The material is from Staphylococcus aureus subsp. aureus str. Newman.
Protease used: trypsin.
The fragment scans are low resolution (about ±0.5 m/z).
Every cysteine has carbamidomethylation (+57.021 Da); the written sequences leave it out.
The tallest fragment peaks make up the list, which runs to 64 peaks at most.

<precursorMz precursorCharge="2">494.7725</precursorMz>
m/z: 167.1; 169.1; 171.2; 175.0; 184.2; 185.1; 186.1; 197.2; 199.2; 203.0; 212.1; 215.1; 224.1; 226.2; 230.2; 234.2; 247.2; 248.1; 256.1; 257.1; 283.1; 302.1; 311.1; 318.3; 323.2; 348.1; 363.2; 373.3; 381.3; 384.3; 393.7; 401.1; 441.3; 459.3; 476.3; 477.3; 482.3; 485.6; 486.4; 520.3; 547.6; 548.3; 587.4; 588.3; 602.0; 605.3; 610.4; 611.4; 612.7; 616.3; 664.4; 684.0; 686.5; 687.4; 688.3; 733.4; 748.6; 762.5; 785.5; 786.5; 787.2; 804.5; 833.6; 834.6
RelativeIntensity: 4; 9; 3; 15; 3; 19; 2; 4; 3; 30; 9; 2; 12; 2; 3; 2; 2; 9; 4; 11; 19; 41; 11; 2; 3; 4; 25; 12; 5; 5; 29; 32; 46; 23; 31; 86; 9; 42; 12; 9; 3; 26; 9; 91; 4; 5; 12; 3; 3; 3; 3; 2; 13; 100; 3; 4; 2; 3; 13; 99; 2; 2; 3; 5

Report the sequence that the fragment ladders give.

In neutral form, the 2+ precursor at m/z 494.7725 has a mass of 987.530 Da.

y series, C-terminal residue first, counted from water plus a proton (19.018):
y ion 256.1: +237.1 = unidentified residues
y ion 384.3: +128.2 = K/Q
y ion 441.3: +57.0 = G
y ion 588.3: +147.0 = F
y ion 687.4: +99.1 = V
y ion 786.5: +99.1 = V
Last y ion to MH+: 202.0 = possibly A + M, or D + S, or T + T (order not shown)

With a proton (1.007) as the starting point, the b ladder from the N-terminus reads:
b2 203.0: +202.0 = possibly A + M, or D + S, or T + T (order not shown)
b3 302.1: +99.1 = V
b4 401.1: +99.0 = V
b5 548.3: +147.2 = F
b6 605.3: +57.0 = G
b7 733.4: +128.1 = K/Q
b8 834.6: +101.2 = T
Last b ion to whole peptide (MH+, less water): 135.9 = unidentified residues

Reading, N- to C-terminus: [202.0 Da]VVFG(K/Q)T[135.9 Da] (unresolved stretches are given as masses).

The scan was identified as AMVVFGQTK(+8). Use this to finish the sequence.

Gap 202.0 -> AM (202.078)
Gap 135.9 -> K(+8) (136.109)
Its calculated mass is 987.530 Da, and the precursor gives 987.530.

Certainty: 99%
Explained peaks: 175.0 [a2], 185.1 [b2-18], 203.0 [b2], 256.1 [y2], 302.1 [b3], 373.3 [a4], 384.3 [y3], 393.7 [y7^2], 401.1 [b4], 441.3 [y4], 459.3 [y8^2], 485.6 [precursor-18^2], 520.3 [a5], 548.3 [b5], 587.4 [b6-18], 588.3 [y5], 605.3 [b6], 687.4 [y6], 688.3 [y6+i], 733.4 [b7], 786.5 [y7], 834.6 [b8]